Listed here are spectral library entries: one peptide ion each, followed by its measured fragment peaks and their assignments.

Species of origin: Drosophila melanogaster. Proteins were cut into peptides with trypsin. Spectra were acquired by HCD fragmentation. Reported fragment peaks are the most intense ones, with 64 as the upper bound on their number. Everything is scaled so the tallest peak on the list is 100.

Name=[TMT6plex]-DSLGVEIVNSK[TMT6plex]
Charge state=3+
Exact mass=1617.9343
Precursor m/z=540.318
110.072:3
116.071:2
120.081:11
136.076:15
157.097:3 int. GV
158.093:4
169.097:2
175.119:15
183.149:3
185.165:5
188.160:2
197.129:3
214.119:2 int. VN
215.139:6
230.170:30 cleaved tag
255.145:5
345.197:9 b1
376.276:22 y1
391.736:4
393.234:3
400.740:2
404.235:2 a2
432.230:12 b2
433.298:4
445.261:5
445.298:2 y2-H2O
460.225:14
463.309:30 y2
486.304:4
517.319:7 a3
530.350:3
545.315:14 b3
558.347:4
559.296:5
559.342:5 y3-H2O
560.326:18 y3-NH3
574.342:3 a4
576.319:4
577.352:63 y3
585.374:6
588.319:3
590.291:5
602.336:85 b4
642.354:4
643.356:4
659.394:8 y4-NH3
672.390:4
673.411:21 a5
676.421:23 y4
687.387:5
701.405:55 b5
748.437:5
786.457:2
789.507:4 y5
800.428:3
802.453:16 a6
806.424:2
819.475:5
830.448:100 b6
915.535:3 a7
921.473:8
924.479:3
932.559:3
943.532:10 b7
Match confidence: 99%

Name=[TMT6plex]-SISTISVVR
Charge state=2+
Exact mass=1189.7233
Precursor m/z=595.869
106.119:14
106.120:10
116.071:12
120.081:21
120.741:11
136.076:57
138.605:16
141.066:8
141.102:9
142.098:12
151.146:8
158.093:20 y1-NH3
160.749:12
169.097:14
175.119:100 y1
179.795:8
186.124:31
188.160:15
189.087:9
201.124:11
213.834:33
214.119:18
218.377:8
224.520:9
230.170:98 cleaved tag
230.176:15
257.161:24 y2-NH3
274.187:13 y2
283.144:14
284.160:19 int. IST-H2O
289.207:23 a1
301.979:11
302.171:8 int. IST
311.139:8
317.202:42 b1
371.192:16
376.276:27
398.239:8
412.276:8 b2-H2O
420.769:8
428.307:17
430.286:19 b2
463.308:8
499.308:9 b3-H2O
504.335:12
517.318:17 b3
530.278:27
573.372:8 y5
576.473:8
590.371:15 a4
600.355:28 b4-H2O
618.366:55 b4
731.450:31 b5
770.467:8
775.979:8
800.472:35 b6-H2O
818.482:41 b6
899.542:10 b7-H2O
961.571:10
1003.589:9
1032.605:32
1036.617:11
1108.299:8
1162.522:8
Match confidence: 99%

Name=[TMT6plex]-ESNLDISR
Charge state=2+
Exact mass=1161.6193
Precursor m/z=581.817
112.087:19 R-NH3 immonium
115.087:11
116.071:16
120.081:60
158.093:36 y1-NH3
173.129:6 int. IS-CO
175.119:100 y1
177.102:22
183.113:6 int. IS-H2O
186.153:8
188.160:16
195.077:6
201.124:18 int. IS
202.082:24 int. SN
202.119:7
205.097:6
212.103:7
212.272:19
214.082:9
223.071:5
227.114:8
228.135:10 int. NL
229.118:6 int. LD
230.170:83 cleaved tag
230.177:7
240.098:26
244.141:10 y2-H2O
245.125:41 y2-NH3
262.151:21 y2
270.145:8
297.119:23
315.166:7 int. SNL
331.218:24 a1
343.161:6 int. NLD
357.224:16 y3-H2O
358.208:8 y3-NH3
359.212:28 b1
375.235:95 y3
376.275:19
413.167:5
418.251:7 a2
430.193:16 int. SNLD
446.245:15 b2
473.235:6 y4-NH3
477.324:28
490.262:8 y4
532.294:16 a3
542.277:8 b3-H2O
560.288:79 b3
588.356:5
645.378:14 a4
662.404:9
673.372:16 b4
716.416:11
719.426:10
771.373:6 b5-NH3
788.399:86 b5
804.423:16 y7
933.463:7
987.482:6
1004.500:18
1005.502:19
1007.511:6
1008.512:9
Match confidence: 99%